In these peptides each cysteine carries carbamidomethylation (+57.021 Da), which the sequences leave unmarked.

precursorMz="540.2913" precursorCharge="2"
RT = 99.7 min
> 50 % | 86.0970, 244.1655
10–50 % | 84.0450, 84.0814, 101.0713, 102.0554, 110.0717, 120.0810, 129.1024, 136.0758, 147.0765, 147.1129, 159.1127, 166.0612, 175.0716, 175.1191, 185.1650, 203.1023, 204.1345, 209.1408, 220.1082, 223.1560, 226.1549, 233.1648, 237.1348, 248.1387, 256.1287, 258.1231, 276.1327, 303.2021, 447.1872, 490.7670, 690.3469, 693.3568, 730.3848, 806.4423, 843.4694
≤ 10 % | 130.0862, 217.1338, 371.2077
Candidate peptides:
1) SSVLENFVGK [99%]
PTMs: none; Chemical formula: C48H78N12O16; Mass error: +2.0 ppm; Matched intensity: 43%; Backbone bonds with an ion: 6 of 9
Fragment matches: immonium E-H2O at 84.0450, immonium K-NH3 at 84.0814, immonium L/I at 86.0970, immonium E at 102.0554, immonium F at 120.0810, y1-H2O at 129.1024, y1-NH3 at 130.0862, a2 at 147.0765, y1 at 147.1129, b2 at 175.0716, y2 at 204.1345, b3-H2O at 256.1287, y3 at 303.2021, y6 at 693.3568, y7 at 806.4423

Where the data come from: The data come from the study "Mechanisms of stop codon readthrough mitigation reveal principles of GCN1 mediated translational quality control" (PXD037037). Species in the dataset: Caenorhabditis elegans and Homo sapiens. The digesting enzyme was trypsin. For these measurements the instrument was Q Exactive HF and fragmentation was done by HCD.